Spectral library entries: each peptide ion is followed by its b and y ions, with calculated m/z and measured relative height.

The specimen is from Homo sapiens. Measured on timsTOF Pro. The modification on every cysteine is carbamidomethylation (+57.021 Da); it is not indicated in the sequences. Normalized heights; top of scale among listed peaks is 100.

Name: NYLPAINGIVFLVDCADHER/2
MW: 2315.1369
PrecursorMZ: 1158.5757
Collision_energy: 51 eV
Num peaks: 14
278.114 91 b2
391.198 61 b3
441.220 35 y3
556.247 74 y4
559.287 30 b5
627.284 58 y5
672.372 15 b6
787.315 73 y6
843.436 42 b8
902.342 100 y7
1114.495 66 y9
1261.563 15 y10
1360.631 69 y11
1530.737 15 y13

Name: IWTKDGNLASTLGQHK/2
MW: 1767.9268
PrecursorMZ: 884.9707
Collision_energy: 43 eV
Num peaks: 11
284.172 48 y2
300.171 75 b2
401.218 100 b3
469.252 40 y4
582.336 24 y5
683.383 11 y6
770.416 49 y7
841.453 41 y8
954.537 50 y9
1125.601 20 y11
1240.628 23 y12

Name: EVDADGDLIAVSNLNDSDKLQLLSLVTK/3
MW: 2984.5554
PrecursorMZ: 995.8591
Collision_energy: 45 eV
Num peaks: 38
229.118 68 b2
248.160 53 y2
344.145 100 b3
347.229 43 y3
415.182 38 b4
460.313 71 y4
530.209 33 b5
547.345 23 y5
587.231 63 b6
629.392 51 y11 2+
660.429 38 y6
672.909 73 y12 2+
702.258 52 b7
730.422 39 y13 2+
773.513 9 y7
787.443 42 y14 2+
815.342 78 b8
843.985 62 y15 2+
901.007 48 y16 2+
901.572 34 y8
928.426 38 b9
944.523 79 y17 2+
986.461 28 b19 2+
994.057 45 y18 2+
999.463 28 b10
1014.656 23 y9
1029.576 53 y19 2+
1086.118 58 y20 2+
1098.531 32 b11
1142.660 28 y21 2+
1142.751 8 y10
1200.173 17 y22 2+
1228.684 19 y23 2+
1286.197 20 y24 2+
1320.174 66 b25 2+
1321.716 51 y25 2+
1344.810 45 y12
1379.229 47 y26 2+

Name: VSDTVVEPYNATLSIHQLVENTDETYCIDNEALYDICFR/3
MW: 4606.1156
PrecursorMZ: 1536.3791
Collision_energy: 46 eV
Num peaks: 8
482.218 43 y3
502.251 47 b5
595.302 100 y4
601.319 50 b6
710.329 56 y5
730.362 38 b7
1034.042 43 b19 2+
1415.626 44 y11

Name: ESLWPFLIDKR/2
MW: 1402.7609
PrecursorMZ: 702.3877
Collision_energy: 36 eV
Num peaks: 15
217.082 19 b2
303.214 65 y2
330.166 14 b3
418.241 19 y3
516.245 33 b4
531.325 28 y4
613.298 22 b5
644.409 29 y5
760.366 5 b6
791.477 24 y6
888.530 100 y7
986.535 10 b8
1074.609 13 y8
1101.562 13 b9
1187.693 11 y9

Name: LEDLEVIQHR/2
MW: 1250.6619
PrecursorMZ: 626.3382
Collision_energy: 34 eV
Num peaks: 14
243.134 61 b2
312.178 30 y2
358.161 82 b3
440.236 47 y3
471.245 64 b4
553.320 92 y4
600.288 48 b5
652.389 100 y5
699.356 42 b6
781.432 82 y6
812.440 36 b7
894.516 40 y7
1009.543 86 y8
1138.585 18 y9

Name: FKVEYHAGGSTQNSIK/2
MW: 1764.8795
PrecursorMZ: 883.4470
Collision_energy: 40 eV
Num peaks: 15
276.171 28 b2
375.239 88 b3
504.282 56 b4
589.330 12 y5
667.345 52 b5
777.410 51 y7
804.404 56 b6
834.432 64 y8
875.441 100 b7
891.453 67 y9
962.490 62 y10
1099.549 90 y11
1177.564 28 b11
1262.612 38 y12
1391.655 26 y13

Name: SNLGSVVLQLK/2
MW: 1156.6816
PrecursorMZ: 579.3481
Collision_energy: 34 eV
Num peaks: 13
202.082 37 b2
260.197 32 y2
315.166 19 b3
388.255 44 y3
459.220 17 b5
501.340 64 y4
558.288 18 b6
600.408 45 y5
699.476 32 y6
786.508 55 y7
843.530 100 y8
956.614 44 y9
1070.657 3 y10

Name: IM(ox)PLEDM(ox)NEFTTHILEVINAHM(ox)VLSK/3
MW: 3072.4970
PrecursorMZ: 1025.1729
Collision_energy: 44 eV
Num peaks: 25
261.127 100 b2
347.229 70 y3
446.297 25 y4
600.306 27 b5
685.379 84 y12 2+
715.333 52 b6
730.392 65 y6
852.884 72 b14 2+
860.974 53 y15 2+
911.498 15 y16 2+
915.472 67 y8
973.947 87 b16 2+
1023.482 54 b17 2+
1028.556 27 y9
1080.024 47 b18 2+
1106.575 48 y19 2+
1137.045 49 b19 2+
1237.606 43 y21 2+
1256.667 13 y11
1302.128 12 y22 2+
1314.611 35 b22 2+
1358.670 35 y23 2+
1364.145 33 b23 2+
1369.751 25 y12
1407.196 35 y24 2+

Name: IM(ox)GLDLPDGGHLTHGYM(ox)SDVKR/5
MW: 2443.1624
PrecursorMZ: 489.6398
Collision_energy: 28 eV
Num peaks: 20
259.158 64 y4 2+
261.127 66 b2
303.214 40 y2
318.148 67 b3
376.192 10 y6 2+
402.282 25 y3
431.232 45 b4
517.309 100 y4
546.259 30 b5
554.764 83 y9 2+
604.341 70 y5
605.288 61 y10 2+
659.343 18 b6
661.830 65 y11 2+
730.359 19 y12 2+
751.377 43 y6
758.870 35 y13 2+
787.381 49 y14 2+
914.440 11 y7
971.461 100 y8

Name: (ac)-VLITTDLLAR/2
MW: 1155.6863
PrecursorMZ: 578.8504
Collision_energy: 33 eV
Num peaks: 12
255.170 28 b2
359.240 17 y3
368.254 33 b3
469.302 22 b4
472.324 36 y4
570.350 20 b5
587.351 20 y5
688.399 54 y6
789.446 100 y7
902.531 34 y8
982.582 18 b9
1015.615 25 y9

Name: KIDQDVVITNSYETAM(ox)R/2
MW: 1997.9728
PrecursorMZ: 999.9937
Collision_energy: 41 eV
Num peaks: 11
357.213 58 b3
494.239 21 y4
600.299 23 b5
623.282 11 y5
699.367 74 b6
798.436 22 b7
873.377 100 y7
911.520 22 b8
987.420 11 y8
1088.468 12 y9
1201.552 35 y10

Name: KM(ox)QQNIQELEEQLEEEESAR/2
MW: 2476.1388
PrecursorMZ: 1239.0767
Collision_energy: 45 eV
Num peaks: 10
333.188 86 y3
532.255 75 b4
591.273 100 y5
720.316 43 y6
759.382 40 b6
887.440 42 b7
1016.483 71 b8
1129.567 82 b9
1219.544 35 y10
1258.610 45 b10

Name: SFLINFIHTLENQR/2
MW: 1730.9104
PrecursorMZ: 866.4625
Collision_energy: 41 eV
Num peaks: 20
235.108 88 b2
348.192 100 b3
417.220 46 y3
461.276 35 b4
546.263 46 y4
575.319 56 b5
659.347 41 y5
722.387 48 b6
760.395 91 y6
835.471 48 b7
897.454 93 y7
972.530 73 b8
1010.538 58 y8
1073.578 7 b9
1157.606 36 y9
1186.662 30 b10
1271.649 31 y10
1315.704 27 b11
1384.733 7 y11
1429.747 12 b12